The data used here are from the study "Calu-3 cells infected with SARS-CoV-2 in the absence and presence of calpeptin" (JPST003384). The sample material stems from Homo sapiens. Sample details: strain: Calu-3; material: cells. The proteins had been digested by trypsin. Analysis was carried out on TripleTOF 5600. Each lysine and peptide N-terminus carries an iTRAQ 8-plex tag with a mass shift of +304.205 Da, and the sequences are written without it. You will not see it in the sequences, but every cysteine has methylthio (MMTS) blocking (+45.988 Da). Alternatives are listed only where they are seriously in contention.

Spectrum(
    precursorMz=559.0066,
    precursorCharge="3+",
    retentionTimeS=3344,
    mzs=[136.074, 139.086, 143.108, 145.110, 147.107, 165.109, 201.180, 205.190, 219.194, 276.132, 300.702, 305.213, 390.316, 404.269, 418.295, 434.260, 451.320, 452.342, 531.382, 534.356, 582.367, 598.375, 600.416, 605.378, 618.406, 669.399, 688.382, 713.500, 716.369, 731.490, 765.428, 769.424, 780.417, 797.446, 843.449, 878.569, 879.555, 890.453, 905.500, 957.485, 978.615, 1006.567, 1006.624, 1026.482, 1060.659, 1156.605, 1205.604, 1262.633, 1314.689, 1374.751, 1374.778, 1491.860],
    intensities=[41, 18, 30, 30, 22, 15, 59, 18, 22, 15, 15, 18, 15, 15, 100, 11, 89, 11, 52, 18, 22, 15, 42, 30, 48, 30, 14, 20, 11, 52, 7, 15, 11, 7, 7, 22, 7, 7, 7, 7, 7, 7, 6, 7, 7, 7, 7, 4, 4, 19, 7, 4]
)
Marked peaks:
418.295 → b1+
451.320 → y1+
731.490 → b4+
531.382 → b2+
618.406 → b3+
669.399 → y3+
878.569 → b5+
713.500 → b4-H2O+
534.356 → y2-CH4SO+
305.213 → tag ion
276.132 → internal FQ
780.417 → y4-NH3+
797.446 → y4+
1006.624 → b6+
Best match: LISLFQAM[Oxidation]K
Estimated probability: 0.99
Modified residues: oxidation on M8
Formula: C63[13C]14H131N17[15N]2O19S
Monoisotopic mass: 1674.0000 Da
Explained intensity: 45%
Backbone bonds with an ion: 7 of 8
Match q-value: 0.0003
Protein's organism: Homo sapiens
Observed mass: 1673.998 Da